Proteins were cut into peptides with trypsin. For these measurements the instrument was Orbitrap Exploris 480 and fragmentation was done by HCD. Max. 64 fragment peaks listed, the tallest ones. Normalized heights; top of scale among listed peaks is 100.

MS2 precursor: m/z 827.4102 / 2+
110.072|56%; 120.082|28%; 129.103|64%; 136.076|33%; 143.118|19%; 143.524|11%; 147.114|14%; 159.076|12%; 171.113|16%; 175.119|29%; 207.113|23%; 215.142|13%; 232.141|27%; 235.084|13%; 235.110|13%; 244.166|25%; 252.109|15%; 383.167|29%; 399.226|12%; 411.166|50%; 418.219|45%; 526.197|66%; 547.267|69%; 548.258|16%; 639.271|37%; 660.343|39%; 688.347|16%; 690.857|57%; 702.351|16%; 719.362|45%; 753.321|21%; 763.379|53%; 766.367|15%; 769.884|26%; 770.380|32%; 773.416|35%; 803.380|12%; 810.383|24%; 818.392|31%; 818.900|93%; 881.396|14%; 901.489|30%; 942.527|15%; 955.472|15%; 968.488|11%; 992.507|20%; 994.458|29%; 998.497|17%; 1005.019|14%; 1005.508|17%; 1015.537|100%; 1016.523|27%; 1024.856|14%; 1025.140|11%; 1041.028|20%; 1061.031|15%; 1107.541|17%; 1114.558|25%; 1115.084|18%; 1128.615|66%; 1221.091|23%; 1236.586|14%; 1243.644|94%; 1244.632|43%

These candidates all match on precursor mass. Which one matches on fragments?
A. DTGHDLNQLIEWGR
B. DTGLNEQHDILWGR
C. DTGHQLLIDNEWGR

The peptide is DTGHDLNQLIEWGR (A).

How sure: 99%
Assigned peaks:
- H immonium, 110.072
- int TG, 159.076
- y1+, 175.119
- y2+, 232.141
- a4+, 383.167
- b4+, 411.166
- y3+, 418.219
- b5+, 526.197
- y4+, 547.267
- b6+, 639.271
- y5+, 660.343
- y11++, 690.857
- y12++, 719.362
- b7+, 753.321
- y13++, 769.884
- y13++ iso1, 770.380
- y6+, 773.416
- prec-H2O++, 818.392
- prec-NH3++, 818.900
- y7+, 901.489
- b9+, 994.458
- y8-NH3+, 998.497
- y8+, 1015.537
- b10+, 1107.541
- y9+, 1128.615
- b11+, 1236.586
- y10+, 1243.644